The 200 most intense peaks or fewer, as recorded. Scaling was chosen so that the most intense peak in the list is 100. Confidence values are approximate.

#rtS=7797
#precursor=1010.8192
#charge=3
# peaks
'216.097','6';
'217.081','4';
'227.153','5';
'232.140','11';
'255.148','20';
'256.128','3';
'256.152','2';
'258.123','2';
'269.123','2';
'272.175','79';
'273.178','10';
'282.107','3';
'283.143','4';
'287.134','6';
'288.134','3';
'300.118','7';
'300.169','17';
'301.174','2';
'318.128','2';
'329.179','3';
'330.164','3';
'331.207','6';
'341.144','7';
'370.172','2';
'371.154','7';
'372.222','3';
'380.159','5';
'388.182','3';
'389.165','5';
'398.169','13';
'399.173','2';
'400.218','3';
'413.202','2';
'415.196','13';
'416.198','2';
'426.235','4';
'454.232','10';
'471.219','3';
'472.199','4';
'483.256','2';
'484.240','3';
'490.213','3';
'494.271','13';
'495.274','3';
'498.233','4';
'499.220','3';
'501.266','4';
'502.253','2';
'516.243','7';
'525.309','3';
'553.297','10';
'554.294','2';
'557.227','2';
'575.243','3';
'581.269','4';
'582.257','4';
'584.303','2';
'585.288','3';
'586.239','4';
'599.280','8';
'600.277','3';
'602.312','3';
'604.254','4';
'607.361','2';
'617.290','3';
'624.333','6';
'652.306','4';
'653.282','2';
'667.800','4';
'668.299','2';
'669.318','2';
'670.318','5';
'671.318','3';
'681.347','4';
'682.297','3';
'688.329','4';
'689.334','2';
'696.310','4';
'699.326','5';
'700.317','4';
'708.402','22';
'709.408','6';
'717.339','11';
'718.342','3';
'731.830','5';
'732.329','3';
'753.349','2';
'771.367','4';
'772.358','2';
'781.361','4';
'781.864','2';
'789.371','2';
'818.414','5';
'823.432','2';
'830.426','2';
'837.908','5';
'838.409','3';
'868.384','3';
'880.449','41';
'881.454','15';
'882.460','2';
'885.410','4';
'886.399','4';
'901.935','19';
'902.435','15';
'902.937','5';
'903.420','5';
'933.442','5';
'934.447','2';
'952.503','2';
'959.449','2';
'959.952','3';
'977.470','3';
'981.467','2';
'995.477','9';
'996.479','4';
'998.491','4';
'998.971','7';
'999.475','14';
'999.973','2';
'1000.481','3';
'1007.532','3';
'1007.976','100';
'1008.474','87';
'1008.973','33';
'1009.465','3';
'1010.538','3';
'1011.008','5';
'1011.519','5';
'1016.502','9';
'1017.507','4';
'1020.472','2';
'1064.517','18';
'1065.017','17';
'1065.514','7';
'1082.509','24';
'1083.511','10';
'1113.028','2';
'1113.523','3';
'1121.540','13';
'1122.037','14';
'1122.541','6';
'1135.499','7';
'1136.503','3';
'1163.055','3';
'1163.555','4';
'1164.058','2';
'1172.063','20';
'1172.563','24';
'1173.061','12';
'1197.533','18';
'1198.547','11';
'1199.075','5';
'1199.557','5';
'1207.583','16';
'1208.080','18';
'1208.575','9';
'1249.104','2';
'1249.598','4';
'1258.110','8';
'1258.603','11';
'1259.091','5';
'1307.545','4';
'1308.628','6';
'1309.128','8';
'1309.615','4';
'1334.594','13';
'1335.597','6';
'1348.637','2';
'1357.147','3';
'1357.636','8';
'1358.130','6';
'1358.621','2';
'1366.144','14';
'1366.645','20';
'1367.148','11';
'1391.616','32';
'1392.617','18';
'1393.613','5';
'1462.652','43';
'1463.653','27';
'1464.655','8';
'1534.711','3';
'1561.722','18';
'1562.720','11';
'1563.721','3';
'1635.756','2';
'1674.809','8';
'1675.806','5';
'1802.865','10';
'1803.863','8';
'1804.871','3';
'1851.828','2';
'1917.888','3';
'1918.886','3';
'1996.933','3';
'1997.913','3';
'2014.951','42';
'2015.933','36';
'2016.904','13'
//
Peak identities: [(232.140, "y2"), (331.207, "y3"), (494.271, "y4"), (607.361, "y5"), (708.402, "y6"), (823.432, "y7"), (880.449, "y8"), (995.477, "y9"), (1082.509, "y10"), (1197.533, "y11"), (1334.594, "y12"), (667.800, "y12++"), (1391.616, "y13"), (696.310, "y13++"), (1462.652, "y14"), (731.830, "y14++"), (1561.722, "y15"), (781.361, "y15++"), (1674.809, "y16"), (837.908, "y16++"), (1802.865, "y18"), (901.935, "y18++"), (1917.888, "y19"), (959.449, "y19++"), (2014.951, "y20"), (1007.976, "y20++"), (1064.517, "y21++"), (1121.540, "y22++"), (1172.063, "y23++"), (1207.583, "y24++"), (1258.110, "y25++"), (1308.628, "y26++"), (1366.144, "y27++"), (300.169, "b2"), (415.196, "b3"), (516.243, "b4"), (617.290, "b5"), (688.329, "b6"), (789.371, "b7"), (903.420, "b8"), (1016.502, "b9"), (977.470, "y9-H2O"), (772.358, "y15-H2O++"), (1996.933, "y20-H2O"), (998.971, "y20-H2O++"), (1113.028, "y22-NH3++"), (1163.055, "y23-H2O++"), (1199.075, "y24-NH3++"), (1249.104, "y25-H2O++"), (1249.598, "y25-NH3++"), (1357.147, "y27-H2O++"), (1357.636, "y27-NH3++"), (498.233, "b4-H2O"), (670.318, "b6-H2O"), (771.367, "b7-H2O"), (885.410, "b8-H2O"), (886.399, "b8-NH3"), (998.491, "b9-H2O"), (999.475, "b9-NH3"), (272.175, "a2"), (216.097, "int TN"), (217.081, "int DT"), (269.123, "int ATN-H2O"), (287.134, "int ATN"), (300.118, "int DTT-H2O"), (318.128, "int DTT"), (329.179, "int TNI"), (330.164, "int IDT"), (341.144, "int PDGA"), (388.182, "int TATN"), (389.165, "int DTTA"), (400.218, "int ATNI"), (426.235, "int TNIP"), (454.232, "int PDGAL"), (553.297, "int PDGALV"), (273.178, "a2 isotope"), (301.174, "b2 isotope"), (416.198, "b3 isotope"), (495.274, "y4 isotope"), (668.299, "y12++ isotope"), (671.318, "b6-H2O isotope"), (689.334, "b6 isotope"), (709.408, "y6 isotope"), (732.329, "y14++ isotope"), (781.864, "y15++ isotope"), (838.409, "y16++ isotope"), (881.454, "y8 isotope"), (882.460, "y8 2nd isotope"), (902.435, "y18++ isotope"), (902.937, "y18++ 2nd isotope"), (959.952, "y19++ isotope"), (996.479, "y9 isotope"), (1000.481, "b9-NH3 isotope"), (1008.474, "y20++ isotope"), (1008.973, "y20++ 2nd isotope"), (1017.507, "b9 isotope"), (1065.017, "y21++ isotope"), (1065.514, "y21++ 2nd isotope"), (1083.511, "y10 isotope"), (1113.523, "y22-NH3++ isotope"), (1122.037, "y22++ isotope"), (1122.541, "y22++ 2nd isotope"), (1163.555, "y23-H2O++ isotope"), (1164.058, "y23-H2O++ 2nd isotope"), (1172.563, "y23++ isotope"), (1173.061, "y23++ 2nd isotope"), (1208.080, "y24++ isotope"), (1208.575, "y24++ 2nd isotope"), (1258.603, "y25++ isotope"), (1309.128, "y26++ isotope"), (1335.597, "y12 isotope"), (1358.130, "y27-NH3++ isotope"), (1358.621, "y27-NH3++ 2nd isotope"), (1366.645, "y27++ isotope"), (1367.148, "y27++ 2nd isotope"), (1392.617, "y13 isotope"), (1393.613, "y13 2nd isotope"), (1463.653, "y14 isotope"), (1464.655, "y14 2nd isotope"), (1562.720, "y15 isotope"), (1563.721, "y15 2nd isotope"), (1675.806, "y16 isotope"), (1803.863, "y18 isotope"), (1804.871, "y18 2nd isotope"), (1918.886, "y19 isotope")]
Candidates, best first:
1) WIDTTATNIPDGALVAGHDSN(deam)GDTIYVGR (confidence 98%)
Mods: deamidation on N21 | Elemental formula: C131H200N36O47 | Calculated monoisotopic mass: 3029.4367 Da | Precursor error: -0.3 ppm | Intensity explained: 80% | Bonds covered: 25 of 28 | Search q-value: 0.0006 | Protein: LP03183p (CG32633-RA, D9PTS0) | Residues: 152-180 | Protein's organism: Drosophila melanogaster | Neutral mass: 3029.436 Da | Residues whose order the peaks leave open: W1-I2, G12-A13, G28-R29

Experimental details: The sample was sourced from Drosophila melanogaster. The sample: material: whole larvae lysate; extract: anti-Myc immunoprecipitation. enzyme=trypsin. The peptides were measured on Q Exactive.